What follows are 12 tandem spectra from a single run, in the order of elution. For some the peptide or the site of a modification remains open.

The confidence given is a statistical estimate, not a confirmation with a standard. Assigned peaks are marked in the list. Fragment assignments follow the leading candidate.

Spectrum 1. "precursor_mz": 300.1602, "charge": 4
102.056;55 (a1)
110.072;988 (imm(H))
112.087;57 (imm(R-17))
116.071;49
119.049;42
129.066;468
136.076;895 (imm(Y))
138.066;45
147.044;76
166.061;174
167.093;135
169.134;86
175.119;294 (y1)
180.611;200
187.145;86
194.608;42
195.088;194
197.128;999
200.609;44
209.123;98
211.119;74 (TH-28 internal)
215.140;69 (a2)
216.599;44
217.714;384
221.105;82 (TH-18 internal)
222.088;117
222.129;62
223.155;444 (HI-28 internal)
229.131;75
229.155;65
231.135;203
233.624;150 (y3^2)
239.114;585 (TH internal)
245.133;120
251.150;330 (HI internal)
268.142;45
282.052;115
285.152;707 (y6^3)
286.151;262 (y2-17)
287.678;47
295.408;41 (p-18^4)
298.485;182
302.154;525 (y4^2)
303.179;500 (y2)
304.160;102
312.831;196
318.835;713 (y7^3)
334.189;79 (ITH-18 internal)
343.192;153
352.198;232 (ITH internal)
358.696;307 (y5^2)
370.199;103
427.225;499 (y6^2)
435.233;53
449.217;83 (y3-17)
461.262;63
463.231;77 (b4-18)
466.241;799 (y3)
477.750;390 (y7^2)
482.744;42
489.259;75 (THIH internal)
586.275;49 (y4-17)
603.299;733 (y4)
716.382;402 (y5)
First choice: EITHIHYQR as its M+1 isotope (99%)

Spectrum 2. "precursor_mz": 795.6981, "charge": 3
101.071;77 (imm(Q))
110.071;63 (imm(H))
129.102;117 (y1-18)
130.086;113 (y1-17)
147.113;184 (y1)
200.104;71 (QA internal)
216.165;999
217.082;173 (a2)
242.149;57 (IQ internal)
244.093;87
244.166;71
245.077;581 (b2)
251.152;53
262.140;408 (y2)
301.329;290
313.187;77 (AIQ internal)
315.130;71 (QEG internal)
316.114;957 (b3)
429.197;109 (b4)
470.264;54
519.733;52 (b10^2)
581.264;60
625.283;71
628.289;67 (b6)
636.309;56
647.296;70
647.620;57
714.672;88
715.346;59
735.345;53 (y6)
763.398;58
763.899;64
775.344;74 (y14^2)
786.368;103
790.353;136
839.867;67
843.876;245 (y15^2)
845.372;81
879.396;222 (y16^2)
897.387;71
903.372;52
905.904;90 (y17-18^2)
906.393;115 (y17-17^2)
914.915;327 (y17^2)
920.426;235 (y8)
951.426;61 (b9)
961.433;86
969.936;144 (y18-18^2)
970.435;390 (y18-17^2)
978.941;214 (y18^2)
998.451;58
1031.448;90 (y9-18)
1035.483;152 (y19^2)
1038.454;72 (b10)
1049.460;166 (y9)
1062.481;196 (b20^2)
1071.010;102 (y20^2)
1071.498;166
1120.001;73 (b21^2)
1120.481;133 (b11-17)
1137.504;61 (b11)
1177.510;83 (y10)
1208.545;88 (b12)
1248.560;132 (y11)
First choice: N(deam)EAIQAAHDSVAQEGQCRVDDK (95%)

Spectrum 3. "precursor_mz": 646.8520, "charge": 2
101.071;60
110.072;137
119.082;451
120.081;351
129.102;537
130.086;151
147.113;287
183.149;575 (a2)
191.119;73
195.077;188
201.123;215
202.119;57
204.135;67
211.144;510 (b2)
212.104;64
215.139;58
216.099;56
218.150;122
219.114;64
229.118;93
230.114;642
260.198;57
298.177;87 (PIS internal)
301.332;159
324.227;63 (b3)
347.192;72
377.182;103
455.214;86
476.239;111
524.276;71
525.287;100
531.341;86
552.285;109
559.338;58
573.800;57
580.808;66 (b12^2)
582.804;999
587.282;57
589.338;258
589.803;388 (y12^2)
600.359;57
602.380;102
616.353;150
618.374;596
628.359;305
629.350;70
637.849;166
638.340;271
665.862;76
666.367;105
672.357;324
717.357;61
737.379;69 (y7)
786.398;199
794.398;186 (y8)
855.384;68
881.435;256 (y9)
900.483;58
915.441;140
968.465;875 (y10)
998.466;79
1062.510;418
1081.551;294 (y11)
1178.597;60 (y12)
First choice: LPISSGSTSSSRI as its M+1 isotope (90%)

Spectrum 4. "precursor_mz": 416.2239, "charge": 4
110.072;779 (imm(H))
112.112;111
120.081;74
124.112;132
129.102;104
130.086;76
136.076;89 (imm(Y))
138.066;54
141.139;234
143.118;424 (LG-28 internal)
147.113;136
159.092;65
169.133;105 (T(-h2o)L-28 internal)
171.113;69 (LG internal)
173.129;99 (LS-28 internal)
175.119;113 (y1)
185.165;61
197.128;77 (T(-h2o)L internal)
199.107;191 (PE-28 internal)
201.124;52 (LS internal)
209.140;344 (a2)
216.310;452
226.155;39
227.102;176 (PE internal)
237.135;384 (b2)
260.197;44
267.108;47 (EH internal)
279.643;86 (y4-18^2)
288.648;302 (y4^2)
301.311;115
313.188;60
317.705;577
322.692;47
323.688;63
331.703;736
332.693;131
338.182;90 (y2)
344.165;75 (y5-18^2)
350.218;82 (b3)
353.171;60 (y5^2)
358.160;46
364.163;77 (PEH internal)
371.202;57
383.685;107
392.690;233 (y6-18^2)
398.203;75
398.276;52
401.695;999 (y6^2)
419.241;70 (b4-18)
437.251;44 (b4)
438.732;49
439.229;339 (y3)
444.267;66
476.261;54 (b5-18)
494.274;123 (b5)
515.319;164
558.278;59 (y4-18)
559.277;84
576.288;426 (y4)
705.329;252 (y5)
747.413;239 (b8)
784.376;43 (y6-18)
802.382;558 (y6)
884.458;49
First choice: HVLSGT(-h2o)LGIPEHTYR (85%); or another sequence or form (15%)

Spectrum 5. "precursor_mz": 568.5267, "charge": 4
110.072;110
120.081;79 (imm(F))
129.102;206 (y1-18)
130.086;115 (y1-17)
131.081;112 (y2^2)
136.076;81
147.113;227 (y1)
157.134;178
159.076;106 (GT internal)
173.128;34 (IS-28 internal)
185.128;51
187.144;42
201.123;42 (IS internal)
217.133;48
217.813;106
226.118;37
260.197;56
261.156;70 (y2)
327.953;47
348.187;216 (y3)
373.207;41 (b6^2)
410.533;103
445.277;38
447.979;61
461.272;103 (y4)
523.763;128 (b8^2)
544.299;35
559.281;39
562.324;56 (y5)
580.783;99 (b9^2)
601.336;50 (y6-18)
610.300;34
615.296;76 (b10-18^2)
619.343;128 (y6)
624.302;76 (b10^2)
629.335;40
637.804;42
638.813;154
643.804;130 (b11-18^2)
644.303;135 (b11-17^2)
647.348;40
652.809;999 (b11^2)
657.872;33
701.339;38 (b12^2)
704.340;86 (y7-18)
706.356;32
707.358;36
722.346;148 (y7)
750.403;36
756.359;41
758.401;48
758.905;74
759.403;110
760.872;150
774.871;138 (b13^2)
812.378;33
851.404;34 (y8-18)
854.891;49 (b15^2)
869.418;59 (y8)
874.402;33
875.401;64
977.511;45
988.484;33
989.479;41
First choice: AFVRRDWDNSGPFCGTISNK as its M+1 isotope (99%)

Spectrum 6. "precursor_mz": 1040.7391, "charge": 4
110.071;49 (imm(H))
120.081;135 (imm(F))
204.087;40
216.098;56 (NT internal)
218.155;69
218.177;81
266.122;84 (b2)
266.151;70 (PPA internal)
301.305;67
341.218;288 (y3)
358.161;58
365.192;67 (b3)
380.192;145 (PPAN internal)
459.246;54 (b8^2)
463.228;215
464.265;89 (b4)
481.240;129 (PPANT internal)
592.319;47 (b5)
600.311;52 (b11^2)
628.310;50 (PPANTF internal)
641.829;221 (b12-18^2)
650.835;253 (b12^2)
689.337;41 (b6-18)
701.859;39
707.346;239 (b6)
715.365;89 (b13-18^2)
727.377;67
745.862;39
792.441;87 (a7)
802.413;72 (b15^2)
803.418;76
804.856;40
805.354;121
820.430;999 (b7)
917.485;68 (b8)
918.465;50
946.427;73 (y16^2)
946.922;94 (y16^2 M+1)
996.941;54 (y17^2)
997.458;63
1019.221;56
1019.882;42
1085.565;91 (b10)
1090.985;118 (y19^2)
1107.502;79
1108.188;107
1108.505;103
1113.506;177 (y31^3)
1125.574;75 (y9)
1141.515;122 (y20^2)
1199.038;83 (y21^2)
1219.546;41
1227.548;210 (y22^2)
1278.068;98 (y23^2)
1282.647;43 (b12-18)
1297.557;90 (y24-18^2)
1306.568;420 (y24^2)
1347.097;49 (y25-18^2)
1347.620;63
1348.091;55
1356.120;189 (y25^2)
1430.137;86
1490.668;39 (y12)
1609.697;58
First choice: HQVVQDLPPANTFVGTGDTTSTGSEQYSDYSYRTNPPK as its M+2 isotope (99%)

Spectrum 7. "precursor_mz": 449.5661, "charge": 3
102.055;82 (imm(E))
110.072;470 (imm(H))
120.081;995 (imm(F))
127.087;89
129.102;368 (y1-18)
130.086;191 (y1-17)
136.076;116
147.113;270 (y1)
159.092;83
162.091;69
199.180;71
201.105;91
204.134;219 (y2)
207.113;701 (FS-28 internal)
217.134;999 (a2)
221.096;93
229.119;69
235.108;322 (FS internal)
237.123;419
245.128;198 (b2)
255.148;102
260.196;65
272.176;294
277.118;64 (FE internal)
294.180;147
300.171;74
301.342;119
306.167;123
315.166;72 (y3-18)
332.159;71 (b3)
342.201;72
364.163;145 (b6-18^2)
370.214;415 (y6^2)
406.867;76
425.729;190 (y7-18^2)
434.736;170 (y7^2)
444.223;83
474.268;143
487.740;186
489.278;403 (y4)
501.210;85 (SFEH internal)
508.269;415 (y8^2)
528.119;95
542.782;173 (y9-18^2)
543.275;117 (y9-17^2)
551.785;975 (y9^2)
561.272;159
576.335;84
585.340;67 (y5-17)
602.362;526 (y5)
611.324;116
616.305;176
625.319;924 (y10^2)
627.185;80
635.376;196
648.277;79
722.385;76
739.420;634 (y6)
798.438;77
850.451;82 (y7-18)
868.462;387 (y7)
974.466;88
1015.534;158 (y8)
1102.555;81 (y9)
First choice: PFSFEHIREGK (99%)

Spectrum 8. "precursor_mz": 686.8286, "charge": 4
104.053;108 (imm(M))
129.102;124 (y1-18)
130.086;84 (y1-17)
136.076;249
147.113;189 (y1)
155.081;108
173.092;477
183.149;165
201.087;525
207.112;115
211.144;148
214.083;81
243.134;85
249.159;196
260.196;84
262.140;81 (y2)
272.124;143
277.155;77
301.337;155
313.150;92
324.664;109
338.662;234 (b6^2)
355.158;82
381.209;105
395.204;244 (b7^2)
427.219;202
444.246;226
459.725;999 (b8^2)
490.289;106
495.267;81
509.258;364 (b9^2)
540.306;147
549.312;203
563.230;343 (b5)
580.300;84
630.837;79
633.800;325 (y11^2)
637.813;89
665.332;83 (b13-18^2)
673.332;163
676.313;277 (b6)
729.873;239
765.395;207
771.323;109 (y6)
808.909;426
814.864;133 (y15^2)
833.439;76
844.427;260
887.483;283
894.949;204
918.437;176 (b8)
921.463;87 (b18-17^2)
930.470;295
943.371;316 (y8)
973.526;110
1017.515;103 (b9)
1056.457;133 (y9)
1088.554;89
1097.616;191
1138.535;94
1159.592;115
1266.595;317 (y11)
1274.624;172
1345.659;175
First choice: D(-h2o)GRDHIIEVVGSSMPLIGDHQDEDK (45%); or DGRD(-h2o)HIIEVVGSSMPLIGDHQDEDK (45%); or another sequence or form (10%)

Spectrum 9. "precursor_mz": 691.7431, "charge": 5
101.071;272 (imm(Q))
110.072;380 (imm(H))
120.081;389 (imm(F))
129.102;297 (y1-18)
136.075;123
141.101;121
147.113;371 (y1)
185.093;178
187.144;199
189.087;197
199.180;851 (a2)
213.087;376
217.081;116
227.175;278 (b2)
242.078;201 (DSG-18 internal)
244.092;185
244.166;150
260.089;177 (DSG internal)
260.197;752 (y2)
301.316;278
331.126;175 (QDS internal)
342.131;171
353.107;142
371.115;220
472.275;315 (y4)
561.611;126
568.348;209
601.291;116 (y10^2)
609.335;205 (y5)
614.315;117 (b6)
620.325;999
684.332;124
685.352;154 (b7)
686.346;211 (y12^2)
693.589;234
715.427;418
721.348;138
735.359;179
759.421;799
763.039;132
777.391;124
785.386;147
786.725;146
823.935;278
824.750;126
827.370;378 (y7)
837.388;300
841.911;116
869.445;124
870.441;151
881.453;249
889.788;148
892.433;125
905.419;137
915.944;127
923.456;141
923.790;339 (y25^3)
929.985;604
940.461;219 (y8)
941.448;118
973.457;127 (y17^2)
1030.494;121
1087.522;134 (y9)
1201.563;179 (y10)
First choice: LLQDSGAPDGTLNIIHGQHDAVNFICDHPDIK as its M+1 isotope (85%); or another sequence or form (15%)

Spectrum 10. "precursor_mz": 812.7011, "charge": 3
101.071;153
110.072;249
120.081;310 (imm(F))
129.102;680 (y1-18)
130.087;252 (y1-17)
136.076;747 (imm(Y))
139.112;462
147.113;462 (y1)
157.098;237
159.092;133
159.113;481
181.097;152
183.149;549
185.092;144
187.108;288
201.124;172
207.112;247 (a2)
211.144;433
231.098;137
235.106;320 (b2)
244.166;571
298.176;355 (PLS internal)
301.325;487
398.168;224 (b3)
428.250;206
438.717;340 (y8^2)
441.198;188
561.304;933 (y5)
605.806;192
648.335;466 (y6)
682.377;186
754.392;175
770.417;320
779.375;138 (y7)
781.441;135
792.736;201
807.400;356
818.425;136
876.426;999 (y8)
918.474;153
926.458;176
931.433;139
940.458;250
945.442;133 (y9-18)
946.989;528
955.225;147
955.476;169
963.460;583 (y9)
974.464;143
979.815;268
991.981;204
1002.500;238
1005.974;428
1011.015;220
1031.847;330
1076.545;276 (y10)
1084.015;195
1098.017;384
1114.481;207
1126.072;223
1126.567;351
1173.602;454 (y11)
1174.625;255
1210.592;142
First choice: YAYFN(deam)GCSSPTAPLSPMSPPGYK (90%)

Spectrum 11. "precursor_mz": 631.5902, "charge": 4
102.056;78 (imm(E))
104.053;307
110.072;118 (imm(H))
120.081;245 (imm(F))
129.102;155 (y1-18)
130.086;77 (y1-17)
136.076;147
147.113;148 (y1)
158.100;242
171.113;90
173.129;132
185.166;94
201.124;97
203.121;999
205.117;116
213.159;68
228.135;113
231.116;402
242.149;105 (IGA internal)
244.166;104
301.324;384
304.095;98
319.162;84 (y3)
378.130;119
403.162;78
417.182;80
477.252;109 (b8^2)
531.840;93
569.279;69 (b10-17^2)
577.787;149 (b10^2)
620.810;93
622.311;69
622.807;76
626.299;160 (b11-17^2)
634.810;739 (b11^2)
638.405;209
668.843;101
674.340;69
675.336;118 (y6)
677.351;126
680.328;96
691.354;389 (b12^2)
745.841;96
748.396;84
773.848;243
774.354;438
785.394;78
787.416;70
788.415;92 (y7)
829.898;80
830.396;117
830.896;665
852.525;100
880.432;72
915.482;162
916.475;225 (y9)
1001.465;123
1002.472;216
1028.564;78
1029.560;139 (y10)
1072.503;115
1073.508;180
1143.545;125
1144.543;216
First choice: FRGHLDNISNNLLIGAINIEN(deam)GK (70%); or another sequence or form (30%)

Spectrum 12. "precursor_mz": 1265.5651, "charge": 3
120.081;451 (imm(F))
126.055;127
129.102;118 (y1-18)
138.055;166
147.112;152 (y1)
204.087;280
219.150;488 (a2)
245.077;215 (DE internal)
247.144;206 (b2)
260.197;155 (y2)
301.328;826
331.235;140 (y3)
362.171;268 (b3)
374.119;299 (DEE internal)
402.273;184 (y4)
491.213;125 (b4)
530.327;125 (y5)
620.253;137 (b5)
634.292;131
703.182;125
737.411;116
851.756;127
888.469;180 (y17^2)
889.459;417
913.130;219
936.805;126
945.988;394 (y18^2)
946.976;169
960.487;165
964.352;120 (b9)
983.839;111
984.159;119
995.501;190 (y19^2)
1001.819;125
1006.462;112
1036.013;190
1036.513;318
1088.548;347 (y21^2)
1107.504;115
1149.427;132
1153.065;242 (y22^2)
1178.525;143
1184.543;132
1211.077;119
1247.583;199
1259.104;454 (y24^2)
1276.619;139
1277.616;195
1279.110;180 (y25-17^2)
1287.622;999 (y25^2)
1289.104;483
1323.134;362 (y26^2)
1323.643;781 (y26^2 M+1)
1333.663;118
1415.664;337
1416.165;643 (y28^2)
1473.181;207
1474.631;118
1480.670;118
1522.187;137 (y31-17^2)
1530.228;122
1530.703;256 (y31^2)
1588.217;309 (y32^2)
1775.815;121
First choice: FVDEEDGGDGQ(deam)AGPDEGEVDSCLRQGNMTAALQAALK (55%); or FVDEEDGGDGQAGPDEGEVDSCLRQGNMTAALQAALK as its M+1 isotope (35%)

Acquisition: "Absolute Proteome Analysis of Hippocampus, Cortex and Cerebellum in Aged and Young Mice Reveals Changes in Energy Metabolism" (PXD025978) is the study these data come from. Organism(s): Mus musculus. Conditions of this sample: strain: C57BL/10J; extract: SDS lysate, MED FASP LysC and trypsin digest. Protein digestion was performed with trypsin. MS/MS on Q Exactive HF, fragmentation by HCD.